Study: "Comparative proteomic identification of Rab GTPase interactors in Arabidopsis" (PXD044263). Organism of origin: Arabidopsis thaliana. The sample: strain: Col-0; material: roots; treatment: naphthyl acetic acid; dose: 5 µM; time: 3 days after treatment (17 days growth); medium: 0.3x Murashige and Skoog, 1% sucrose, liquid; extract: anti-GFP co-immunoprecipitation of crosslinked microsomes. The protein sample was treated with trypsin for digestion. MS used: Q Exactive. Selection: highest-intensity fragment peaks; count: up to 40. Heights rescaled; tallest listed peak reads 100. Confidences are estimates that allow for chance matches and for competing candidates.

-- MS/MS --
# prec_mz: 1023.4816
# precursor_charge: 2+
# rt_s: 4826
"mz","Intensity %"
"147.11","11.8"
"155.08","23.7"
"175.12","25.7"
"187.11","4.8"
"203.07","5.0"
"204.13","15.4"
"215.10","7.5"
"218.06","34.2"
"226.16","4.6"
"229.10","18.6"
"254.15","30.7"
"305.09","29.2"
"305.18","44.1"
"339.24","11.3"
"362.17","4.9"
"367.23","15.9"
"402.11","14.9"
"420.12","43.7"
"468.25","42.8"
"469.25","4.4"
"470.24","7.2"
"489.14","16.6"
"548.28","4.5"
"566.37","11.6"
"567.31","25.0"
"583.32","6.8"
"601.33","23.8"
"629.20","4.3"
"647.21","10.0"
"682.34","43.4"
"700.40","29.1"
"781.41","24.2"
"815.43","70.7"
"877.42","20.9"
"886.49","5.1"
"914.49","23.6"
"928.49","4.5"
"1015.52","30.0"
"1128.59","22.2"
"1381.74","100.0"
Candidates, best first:
- C(+57.02)GSDSSAPGVLSFVDVYTGK (99%)
Elemental formula: C88H136N22O32S; Monoisotopic mass: 2044.9412 Da; Error: +3.7 ppm; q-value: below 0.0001; Residues whose order the peaks leave open: C1-G2, S5-A7, P8-V10
Peak annotations: y13+ = 1381.74, y3+ = 305.18, b4+ = 420.12, y6+ = 682.34, y4+ = 468.25, b2+ = 218.06, internal PGV = 254.15, y9+ = 1015.52, b3+ = 305.09, y5+ = 567.31, y7+ = 781.41, internal PGVLSF = 601.33, internal PG = 155.08, y10+ = 1128.59, b5-H2O+ = 489.14, internal PGVL = 367.23, y2+ = 204.13, b4-H2O+ = 402.11, y1+ = 147.11, b7-H2O+ = 647.21, internal VD = 215.10, internal SD = 203.07, internal FVD = 362.17, y2-NH3+ = 187.11, y8+ = 928.49